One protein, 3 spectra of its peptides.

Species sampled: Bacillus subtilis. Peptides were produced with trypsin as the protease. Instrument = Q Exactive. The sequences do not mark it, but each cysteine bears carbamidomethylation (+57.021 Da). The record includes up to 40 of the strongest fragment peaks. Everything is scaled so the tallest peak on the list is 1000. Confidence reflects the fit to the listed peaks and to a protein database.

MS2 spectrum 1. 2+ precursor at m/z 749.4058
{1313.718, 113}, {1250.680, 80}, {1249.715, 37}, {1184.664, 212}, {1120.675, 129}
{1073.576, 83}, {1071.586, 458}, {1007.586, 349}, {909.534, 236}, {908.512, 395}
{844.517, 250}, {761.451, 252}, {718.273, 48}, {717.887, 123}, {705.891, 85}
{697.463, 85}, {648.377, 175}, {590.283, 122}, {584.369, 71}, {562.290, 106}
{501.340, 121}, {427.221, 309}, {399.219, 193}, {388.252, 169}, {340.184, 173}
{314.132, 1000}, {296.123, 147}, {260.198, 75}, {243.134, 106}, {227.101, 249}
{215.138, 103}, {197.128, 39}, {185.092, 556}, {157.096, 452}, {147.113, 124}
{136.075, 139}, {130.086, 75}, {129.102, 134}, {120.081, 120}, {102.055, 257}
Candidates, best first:
1. SPELYFIM[+15.9949]LGAIK (99%)
Fragment assignments:
102.055 imm(E)
120.081 imm(F)
129.102 y1-H2O
130.086 y1-NH3
136.075 imm(Y)
147.113 y1
157.096 a2
185.092 b2
215.138 int. EL-CO
227.101 int. PE
243.134 int. EL
260.198 y2
296.123 b3-H2O
314.132 b3
340.184 int. PEL
388.252 y4
427.221 b4
501.340 y5
562.290 a5
590.283 b5
648.377 y6
697.463 y7-CH4SO
705.891 y12++
761.451 y7
908.512 y8
1007.586 y9-CH4SO
1071.586 y9
1120.675 y10-CH4SO
1184.664 y10
1249.715 y11-CH4SO
1313.718 y11

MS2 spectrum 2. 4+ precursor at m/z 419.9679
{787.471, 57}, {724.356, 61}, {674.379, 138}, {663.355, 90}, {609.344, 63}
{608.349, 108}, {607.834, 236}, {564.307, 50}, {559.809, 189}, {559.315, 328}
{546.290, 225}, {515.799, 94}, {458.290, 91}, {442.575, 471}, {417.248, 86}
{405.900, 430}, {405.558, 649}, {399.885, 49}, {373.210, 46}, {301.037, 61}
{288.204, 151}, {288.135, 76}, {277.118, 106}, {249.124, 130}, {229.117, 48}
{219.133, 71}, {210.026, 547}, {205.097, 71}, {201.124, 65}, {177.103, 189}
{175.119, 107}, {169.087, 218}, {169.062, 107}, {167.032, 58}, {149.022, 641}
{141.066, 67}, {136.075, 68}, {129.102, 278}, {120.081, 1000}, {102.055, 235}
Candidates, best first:
1. EGFEPSDKLKEEIR (99%)
Fragment assignments:
102.055 a1
120.081 imm(F)
169.062 b2-H2O
175.119 y1
177.103 int. GF-CO
205.097 int. GF
249.124 int. FE-CO
277.118 int. FE
288.204 y2
373.210 y9+++
405.558 y10+++
417.248 y3
458.290 y7++
515.799 y8++
546.290 y4
559.315 y9++
607.834 y10++
663.355 y11-H2O++
674.379 y5
787.471 y6

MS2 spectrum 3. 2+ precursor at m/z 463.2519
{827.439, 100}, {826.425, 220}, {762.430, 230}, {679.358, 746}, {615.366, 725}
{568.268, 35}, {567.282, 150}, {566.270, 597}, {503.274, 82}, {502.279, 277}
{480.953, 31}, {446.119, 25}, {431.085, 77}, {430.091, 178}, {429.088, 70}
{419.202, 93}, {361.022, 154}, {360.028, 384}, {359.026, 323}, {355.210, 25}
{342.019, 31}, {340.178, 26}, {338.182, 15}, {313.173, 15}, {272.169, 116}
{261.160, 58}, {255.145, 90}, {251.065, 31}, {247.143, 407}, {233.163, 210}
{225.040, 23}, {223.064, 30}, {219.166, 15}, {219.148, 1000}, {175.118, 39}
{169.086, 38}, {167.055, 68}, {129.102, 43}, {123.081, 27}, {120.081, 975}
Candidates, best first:
1. VFIFM[+15.9949]PR (99%)
Fragment assignments:
120.081 imm(F)
175.118 y1
219.148 a2
233.163 int. FI-CO
247.143 b2
255.145 y2-NH3
261.160 int. FI
272.169 y2
340.178 y5++
419.202 y3
566.270 y4
679.358 y5
826.425 y6

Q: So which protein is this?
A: Acetyl-coenzyme A synthetase (acsA, P39062).

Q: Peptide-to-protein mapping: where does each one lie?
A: VFIFMPR (102-108), SPELYFIMLGAIK (109-121), EGFEPSDKLKEEIR (507-520).

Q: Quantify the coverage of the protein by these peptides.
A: 34 of its 572 residues (6%).